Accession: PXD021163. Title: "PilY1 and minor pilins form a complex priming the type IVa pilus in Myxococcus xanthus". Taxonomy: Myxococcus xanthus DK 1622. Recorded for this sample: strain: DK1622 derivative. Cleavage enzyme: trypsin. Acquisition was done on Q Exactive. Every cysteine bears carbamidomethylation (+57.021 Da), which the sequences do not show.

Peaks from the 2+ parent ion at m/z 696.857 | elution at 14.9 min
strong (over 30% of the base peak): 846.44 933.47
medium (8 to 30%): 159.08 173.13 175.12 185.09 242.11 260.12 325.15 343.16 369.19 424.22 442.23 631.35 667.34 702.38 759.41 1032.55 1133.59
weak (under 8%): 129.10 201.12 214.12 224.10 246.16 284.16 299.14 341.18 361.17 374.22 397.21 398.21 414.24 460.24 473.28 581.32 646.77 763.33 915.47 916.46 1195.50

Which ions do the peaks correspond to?
175.12,y1 +R
246.16,y2 +A
374.22,y3 +Q
473.28,y4 +V
631.35,y6 +GT
702.38,y7 +A
759.41,y8 +G
846.44,y9 +S
933.47,y10 +S
1032.55,y11 +V
1133.59,y12 +T
159.08,b2 +TG
260.12,b3 +T
361.17,b4 +T
460.24,b5 +V
915.47,y10-H2O
916.46,y10-NH3
242.11,b3-H2O
343.16,b4-H2O
442.23,b5-H2O
173.13,internal TV-CO
201.12,internal TV

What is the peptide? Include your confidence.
{"TGTTVSSGAGTVQAR": 0.99}

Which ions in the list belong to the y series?
y1, y2, y3, y4, y6, y7, y8, y9, y10, y11 and y12.

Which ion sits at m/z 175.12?
Ion: y1. m/z: 175.12. Corresponds to the last residue (R), charge 1+.

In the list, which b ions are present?
b2, b3, b4 and b5.

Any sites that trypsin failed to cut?
There are none.